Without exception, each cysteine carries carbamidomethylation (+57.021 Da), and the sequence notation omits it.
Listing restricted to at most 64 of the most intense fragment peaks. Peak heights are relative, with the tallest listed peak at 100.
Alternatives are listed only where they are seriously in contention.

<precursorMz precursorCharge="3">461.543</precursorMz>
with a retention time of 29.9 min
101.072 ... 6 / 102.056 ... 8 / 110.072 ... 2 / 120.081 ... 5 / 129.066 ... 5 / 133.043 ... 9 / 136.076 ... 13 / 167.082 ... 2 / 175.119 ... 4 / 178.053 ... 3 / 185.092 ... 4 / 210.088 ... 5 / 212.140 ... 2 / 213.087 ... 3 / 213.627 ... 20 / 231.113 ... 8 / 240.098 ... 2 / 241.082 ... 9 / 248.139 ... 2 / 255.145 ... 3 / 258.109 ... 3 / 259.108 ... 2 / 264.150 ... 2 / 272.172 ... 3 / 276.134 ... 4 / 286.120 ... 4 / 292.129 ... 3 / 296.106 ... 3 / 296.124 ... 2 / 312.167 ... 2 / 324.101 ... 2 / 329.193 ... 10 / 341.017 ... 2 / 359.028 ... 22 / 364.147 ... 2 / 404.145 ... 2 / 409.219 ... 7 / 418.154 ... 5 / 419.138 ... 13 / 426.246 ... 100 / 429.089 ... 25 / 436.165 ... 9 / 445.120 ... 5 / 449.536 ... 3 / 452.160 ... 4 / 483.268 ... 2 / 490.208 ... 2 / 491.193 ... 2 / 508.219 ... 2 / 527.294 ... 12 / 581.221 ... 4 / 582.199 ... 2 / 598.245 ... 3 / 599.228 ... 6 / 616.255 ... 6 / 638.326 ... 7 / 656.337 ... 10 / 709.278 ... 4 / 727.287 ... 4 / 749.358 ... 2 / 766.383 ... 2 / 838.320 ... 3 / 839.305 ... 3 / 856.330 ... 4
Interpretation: QFCYQETPGPR (confident)
Modified residues: only the fixed ones | Molecular formula: C60H87N17O19S | Calculated mass: 1381.6085 Da | Measured neutral mass: 1381.607 Da
Marked peaks: 175.119 y1 +R, 272.172 y2 +P, 329.193 y3 +G, 426.246 y4 +P, 213.627 y4++, 527.294 y5 +T, 264.150 y5++, 656.337 y6 +E, 276.134 b2 +QF, 436.165 b3 +C, 599.228 b4 +Y, 727.287 b5 +Q, 856.330 b6 +E, 255.145 y2-NH3, 312.167 y3-NH3, 409.219 y4-NH3, 638.326 y6-H2O, 766.383 y7-H2O, 259.108 b2-NH3, 418.154 b3-H2O, 419.138 b3-NH3, 581.221 b4-H2O, 582.199 b4-NH3, 709.278 b5-H2O, 838.320 b6-H2O, 839.305 b6-NH3, 101.072 a1, 248.139 a2, 240.098 QE-H2O internal, 258.109 QE internal, 292.129 YQ internal, 296.106 CY-CO internal, 324.101 CY internal, 452.160 CYQ internal, 102.056 immonium E, 120.081 immonium F, 133.043 immonium C(cam), 136.076 immonium Y

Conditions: Origin (species): Homo sapiens. Sample conditions: strain: U2OS; material: cells; method: Q Exactive HF; fraction: F2. Protein digestion was performed with trypsin. Acquired with HCD fragmentation.